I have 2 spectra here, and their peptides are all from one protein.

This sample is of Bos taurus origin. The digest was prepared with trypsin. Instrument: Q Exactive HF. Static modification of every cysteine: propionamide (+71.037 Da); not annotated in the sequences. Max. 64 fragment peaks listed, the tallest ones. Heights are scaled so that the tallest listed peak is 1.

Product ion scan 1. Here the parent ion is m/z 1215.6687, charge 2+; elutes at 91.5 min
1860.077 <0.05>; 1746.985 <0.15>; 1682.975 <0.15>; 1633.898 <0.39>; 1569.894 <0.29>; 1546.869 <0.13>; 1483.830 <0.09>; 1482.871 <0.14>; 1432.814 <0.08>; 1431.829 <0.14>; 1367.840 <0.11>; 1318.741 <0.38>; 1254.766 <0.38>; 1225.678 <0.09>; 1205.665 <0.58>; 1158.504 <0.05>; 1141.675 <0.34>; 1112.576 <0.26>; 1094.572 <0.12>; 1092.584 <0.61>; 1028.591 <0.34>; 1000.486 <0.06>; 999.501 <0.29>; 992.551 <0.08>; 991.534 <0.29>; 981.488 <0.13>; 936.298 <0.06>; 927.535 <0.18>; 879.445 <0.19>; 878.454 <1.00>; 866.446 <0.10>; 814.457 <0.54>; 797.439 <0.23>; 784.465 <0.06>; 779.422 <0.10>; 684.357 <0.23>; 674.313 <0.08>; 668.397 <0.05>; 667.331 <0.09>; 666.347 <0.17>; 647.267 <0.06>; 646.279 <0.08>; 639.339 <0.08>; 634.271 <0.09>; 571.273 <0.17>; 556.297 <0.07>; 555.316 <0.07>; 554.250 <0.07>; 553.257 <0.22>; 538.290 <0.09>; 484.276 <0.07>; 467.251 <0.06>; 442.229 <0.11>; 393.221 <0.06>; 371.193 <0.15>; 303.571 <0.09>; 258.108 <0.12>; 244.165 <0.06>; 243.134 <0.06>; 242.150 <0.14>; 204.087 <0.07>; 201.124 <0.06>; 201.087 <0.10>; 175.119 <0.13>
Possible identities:
* EALQELLSDIIITLPM(ox)LQFAR (secure)
Ion assignments:
y7: 878.45
y9: 1092.58
y10: 1205.67
y7-CH4SO: 814.46
y14: 1633.90
y11: 1318.74
y10-CH4SO: 1141.68
y9-CH4SO: 1028.59
y14-CH4SO: 1569.89
y8: 991.53
b9: 999.50
b10: 1112.58
b7: 797.44
b6: 684.36
b5-H2O: 553.26
y8-CH4SO: 927.54
b6-H2O: 666.35
b5: 571.27
internal LQE: 371.19
y15-CH4SO: 1682.98
y15: 1746.99
y13-CH4SO: 1482.87
y12: 1431.83
internal LQ: 242.15
y1: 175.12
y13: 1546.87
b9-H2O: 981.49
internal QE: 258.11
b10-H2O: 1094.57
b4: 442.23
y12-CH4SO: 1367.84
b7-H2O: 779.42
b2: 201.09
b6-NH3: 667.33
b11: 1225.68
b5-NH3: 554.25
internal LQEL: 484.28
internal EL: 243.13
internal LS: 201.12
y3: 393.22
y16: 1860.08

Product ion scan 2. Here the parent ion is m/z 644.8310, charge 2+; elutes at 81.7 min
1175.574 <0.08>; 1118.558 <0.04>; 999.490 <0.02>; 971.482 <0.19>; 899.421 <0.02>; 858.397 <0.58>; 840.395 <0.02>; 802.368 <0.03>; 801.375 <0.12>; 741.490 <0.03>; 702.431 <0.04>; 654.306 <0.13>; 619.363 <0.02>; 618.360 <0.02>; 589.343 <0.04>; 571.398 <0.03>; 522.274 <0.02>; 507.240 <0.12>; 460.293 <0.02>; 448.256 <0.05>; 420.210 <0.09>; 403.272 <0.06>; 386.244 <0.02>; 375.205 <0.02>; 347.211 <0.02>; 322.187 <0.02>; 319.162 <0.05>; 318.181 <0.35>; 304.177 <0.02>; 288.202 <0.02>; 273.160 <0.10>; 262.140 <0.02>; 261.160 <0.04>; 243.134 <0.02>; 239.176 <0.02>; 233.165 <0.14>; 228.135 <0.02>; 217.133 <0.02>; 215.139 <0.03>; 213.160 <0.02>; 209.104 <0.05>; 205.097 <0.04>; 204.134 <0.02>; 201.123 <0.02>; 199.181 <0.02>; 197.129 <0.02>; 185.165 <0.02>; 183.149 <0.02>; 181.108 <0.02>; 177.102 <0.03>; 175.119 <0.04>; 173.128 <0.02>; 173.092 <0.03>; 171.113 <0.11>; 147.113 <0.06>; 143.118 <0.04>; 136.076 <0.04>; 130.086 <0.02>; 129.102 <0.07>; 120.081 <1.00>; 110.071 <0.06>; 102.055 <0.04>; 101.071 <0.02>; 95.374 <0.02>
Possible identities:
* LGFLGFFSTGDK (secure)
Ion assignments:
imm F: 120.08
y8: 858.40
b3: 318.18
y9: 971.48
internal FL-CO: 233.17
y6: 654.31
y5: 507.24
y7: 801.38
b2: 171.11
y4: 420.21
y11: 1175.57
y1-H2O: 129.10
y1: 147.11
y3: 319.16
internal GF: 205.10
a2: 143.12
internal FL: 261.16
y10: 1118.56
internal GF-CO: 177.10
y1-NH3: 130.09
internal GFLG: 375.21
y8-H2O: 840.40
y2: 262.14

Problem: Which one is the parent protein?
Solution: Carboxylic ester hydrolase (CES3, F1MI11).

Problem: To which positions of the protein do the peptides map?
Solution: LGFLGFFSTGDK (183-194), EALQELLSDIIITLPMLQFAR (409-429).

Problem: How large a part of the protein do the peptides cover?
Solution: A total of 33 of 573 residues (6%).